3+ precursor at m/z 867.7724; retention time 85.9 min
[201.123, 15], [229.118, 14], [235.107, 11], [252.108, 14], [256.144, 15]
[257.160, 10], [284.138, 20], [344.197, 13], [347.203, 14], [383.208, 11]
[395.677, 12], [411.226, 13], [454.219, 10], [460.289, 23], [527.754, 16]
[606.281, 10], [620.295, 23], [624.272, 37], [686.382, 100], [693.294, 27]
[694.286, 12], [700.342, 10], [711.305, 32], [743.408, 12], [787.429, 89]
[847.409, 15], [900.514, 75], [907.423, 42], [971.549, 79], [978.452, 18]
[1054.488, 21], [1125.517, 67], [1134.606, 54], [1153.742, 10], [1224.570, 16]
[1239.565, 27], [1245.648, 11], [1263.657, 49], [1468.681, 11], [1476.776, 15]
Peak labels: [(686.382, "y6"), (787.429, "y7"), (971.549, "y9"), (900.514, "y8"), (1125.517, "b11"), (1134.606, "y10"), (1263.657, "y11"), (907.423, "b9"), (624.272, "b6"), (711.305, "b7"), (693.294, "b7-H2O"), (1239.565, "b13"), (620.295, "b13 2+"), (460.289, "y4"), (1054.488, "b10"), (527.754, "b10 2+"), (1476.776, "y14"), (201.123, "int VE-CO"), (252.108, "b2"), (229.118, "int VE"), (347.203, "y3"), (411.226, "int PEIA"), (344.197, "int PVF"), (395.677, "b8-H2O 2+"), (694.286, "b7-NH3"), (235.107, "int YA"), (1245.648, "y11-H2O"), (454.219, "b9 2+")]
Candidates:
#1 NHDTGVSPVFAGGVEYAITPEIATR (confident, 99%)
Modifications: none
Theoretical neutral mass: 2600.2871 Da
Precursor mass error: +3.2 ppm
Share of listed intensity explained: 85%
Taxon: Escherichia coli
Measured neutral mass: 2600.295 Da
Residues whose order the peaks leave open: N1-H2, D3-V6, P8-V9, P20-E21, A23-R25

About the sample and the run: The sample was prepared from Escherichia coli. The proteins had been digested by trypsin. Recorded with HCD fragmentation (instrument: Q Exactive).